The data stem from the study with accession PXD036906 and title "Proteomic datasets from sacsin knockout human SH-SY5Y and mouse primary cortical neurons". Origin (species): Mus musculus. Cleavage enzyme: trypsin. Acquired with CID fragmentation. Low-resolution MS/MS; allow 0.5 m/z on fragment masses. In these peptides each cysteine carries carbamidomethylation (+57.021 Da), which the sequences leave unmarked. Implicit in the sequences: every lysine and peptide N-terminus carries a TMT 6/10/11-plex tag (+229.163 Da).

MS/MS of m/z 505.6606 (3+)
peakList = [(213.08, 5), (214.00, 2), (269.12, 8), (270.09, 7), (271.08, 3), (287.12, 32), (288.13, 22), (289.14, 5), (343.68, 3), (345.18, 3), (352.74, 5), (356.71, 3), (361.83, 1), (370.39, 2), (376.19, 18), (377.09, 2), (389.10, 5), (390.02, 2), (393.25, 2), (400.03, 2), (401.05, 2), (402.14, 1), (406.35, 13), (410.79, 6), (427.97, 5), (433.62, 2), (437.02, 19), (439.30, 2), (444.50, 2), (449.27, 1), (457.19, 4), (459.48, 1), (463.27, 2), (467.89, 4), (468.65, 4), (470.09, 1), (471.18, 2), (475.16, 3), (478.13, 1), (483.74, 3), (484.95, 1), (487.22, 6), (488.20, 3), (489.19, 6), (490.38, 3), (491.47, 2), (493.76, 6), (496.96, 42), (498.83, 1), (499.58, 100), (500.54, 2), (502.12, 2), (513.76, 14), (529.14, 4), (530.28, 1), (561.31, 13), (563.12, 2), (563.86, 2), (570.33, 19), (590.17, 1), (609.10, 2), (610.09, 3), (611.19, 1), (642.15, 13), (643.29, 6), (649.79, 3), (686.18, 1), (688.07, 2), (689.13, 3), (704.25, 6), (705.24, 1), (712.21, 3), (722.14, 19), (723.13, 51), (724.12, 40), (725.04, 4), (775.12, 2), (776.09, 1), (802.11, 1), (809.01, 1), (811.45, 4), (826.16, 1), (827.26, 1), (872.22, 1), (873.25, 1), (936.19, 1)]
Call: IQQLVNTLK (prob. 99%)
Elemental formula: C63[13C]8H125N15[15N]2O18; Explained intensity: 34%; Bond coverage: 5 of 8; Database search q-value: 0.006; Neutral mass: 1513.960 Da; Stretches of unproven order: I1-L4
Annotated peaks:
352.74 → y4 2+
356.71 → b4 2+
376.19 → y1
377.09 → y1 isotope
406.35 → b5 2+
463.27 → b6 2+
489.19 → y2
499.58 → precursor-H2O 3+
513.76 → b7 2+ or y7-H2O 2+
561.31 → b8-H2O 2+
570.33 → b8 2+
704.25 → y4
705.24 → y4 isotope
712.21 → b4
811.45 → b5